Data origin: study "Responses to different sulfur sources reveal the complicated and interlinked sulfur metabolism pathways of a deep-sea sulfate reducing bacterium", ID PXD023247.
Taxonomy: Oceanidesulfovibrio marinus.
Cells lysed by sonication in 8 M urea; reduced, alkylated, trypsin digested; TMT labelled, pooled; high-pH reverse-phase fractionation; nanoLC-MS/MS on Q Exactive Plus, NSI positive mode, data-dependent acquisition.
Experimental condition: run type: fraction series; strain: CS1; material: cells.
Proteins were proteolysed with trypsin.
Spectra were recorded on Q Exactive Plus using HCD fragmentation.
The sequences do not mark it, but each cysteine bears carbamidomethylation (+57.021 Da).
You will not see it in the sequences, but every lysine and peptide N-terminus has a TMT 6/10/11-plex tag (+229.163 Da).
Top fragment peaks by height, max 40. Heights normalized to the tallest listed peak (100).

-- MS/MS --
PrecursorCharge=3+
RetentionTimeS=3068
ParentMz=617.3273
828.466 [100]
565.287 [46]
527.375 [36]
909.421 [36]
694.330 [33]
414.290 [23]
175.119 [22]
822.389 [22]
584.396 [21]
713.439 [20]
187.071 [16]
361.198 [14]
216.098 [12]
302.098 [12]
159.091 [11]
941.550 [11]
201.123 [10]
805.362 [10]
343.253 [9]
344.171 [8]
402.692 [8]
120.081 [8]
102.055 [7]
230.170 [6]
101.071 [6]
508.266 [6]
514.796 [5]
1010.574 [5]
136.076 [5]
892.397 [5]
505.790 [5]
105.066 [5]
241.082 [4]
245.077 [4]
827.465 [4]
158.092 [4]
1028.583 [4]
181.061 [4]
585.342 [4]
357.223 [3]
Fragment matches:
m/z 175.119: y1
m/z 361.198: y2
m/z 508.266: y3
m/z 565.287: y4
m/z 694.330: y5
m/z 822.389: y6
m/z 909.421: y7
m/z 343.253: b1
m/z 414.290: b2
m/z 527.375: b3
m/z 584.396: b4
m/z 713.439: b5
m/z 828.466: b6
m/z 941.550: b7
m/z 1028.583: b8
m/z 158.092: y1-NH3
m/z 344.171: y2-NH3
m/z 805.362: y6-NH3
m/z 402.692: y6-H2O 2+
m/z 892.397: y7-NH3
m/z 1010.574: b8-H2O
m/z 187.071: int. GE
m/z 201.123: int. LS
m/z 216.098: int. SQ
m/z 245.077: int. ED
m/z 302.098: int. GED
m/z 101.071: imm. Q
m/z 102.055: imm. E
m/z 120.081: imm. F
m/z 159.091: imm. W
m/z 230.170: whole tag
Rank 1: LALGEDLSQEGFWR
Certainty: 99%
Modifications: only the fixed ones | Formula: C81[13C]4H129N20[15N]O25 | Calculated monoisotopic mass: 1848.9573 Da | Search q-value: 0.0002